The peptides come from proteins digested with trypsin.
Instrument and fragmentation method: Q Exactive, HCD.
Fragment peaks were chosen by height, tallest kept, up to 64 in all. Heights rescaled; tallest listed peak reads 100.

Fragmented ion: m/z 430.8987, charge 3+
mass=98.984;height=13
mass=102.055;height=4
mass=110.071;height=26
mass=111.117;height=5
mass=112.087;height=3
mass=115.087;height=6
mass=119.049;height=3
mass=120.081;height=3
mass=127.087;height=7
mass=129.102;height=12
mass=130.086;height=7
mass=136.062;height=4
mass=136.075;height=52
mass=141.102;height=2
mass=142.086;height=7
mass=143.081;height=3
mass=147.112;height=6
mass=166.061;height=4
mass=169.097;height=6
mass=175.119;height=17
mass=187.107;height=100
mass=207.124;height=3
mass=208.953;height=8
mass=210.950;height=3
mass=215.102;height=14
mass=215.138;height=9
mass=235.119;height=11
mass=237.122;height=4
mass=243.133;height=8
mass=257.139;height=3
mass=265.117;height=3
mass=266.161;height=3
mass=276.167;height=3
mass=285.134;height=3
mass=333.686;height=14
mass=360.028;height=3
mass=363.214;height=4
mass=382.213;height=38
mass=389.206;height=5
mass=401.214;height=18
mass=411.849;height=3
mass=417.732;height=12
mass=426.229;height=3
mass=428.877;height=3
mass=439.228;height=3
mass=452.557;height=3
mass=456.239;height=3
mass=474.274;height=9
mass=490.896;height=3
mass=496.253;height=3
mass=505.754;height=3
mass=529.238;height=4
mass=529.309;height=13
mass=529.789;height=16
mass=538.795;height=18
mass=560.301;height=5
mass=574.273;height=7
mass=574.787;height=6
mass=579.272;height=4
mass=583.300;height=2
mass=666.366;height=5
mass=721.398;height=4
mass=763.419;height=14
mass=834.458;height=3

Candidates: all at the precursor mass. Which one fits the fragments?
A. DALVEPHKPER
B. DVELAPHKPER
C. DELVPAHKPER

B

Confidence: very strong, 99%
Fragment assignments: imm(E) 102.055, imm(H) 110.071, imm(R-NH3) 112.087, int AP-CO 141.102, int AP 169.097, y(1) 175.119, a(2) 187.107, int PH-CO 207.124, b(2) 215.102, int EL-CO 215.138, int PH 235.119, int EL 243.133, int HK 266.161, y(5) 2+ 333.686, int PHK 363.214, y(6) 2+ 382.213, y(3) 401.214, y(7) 2+ 417.732, y(8) 2+ 474.274, y(4) 529.309, y(9)-H2O 2+ 529.789, y(9) 2+ 538.795, y(5) 666.366, y(6) 763.419, y(7) 834.458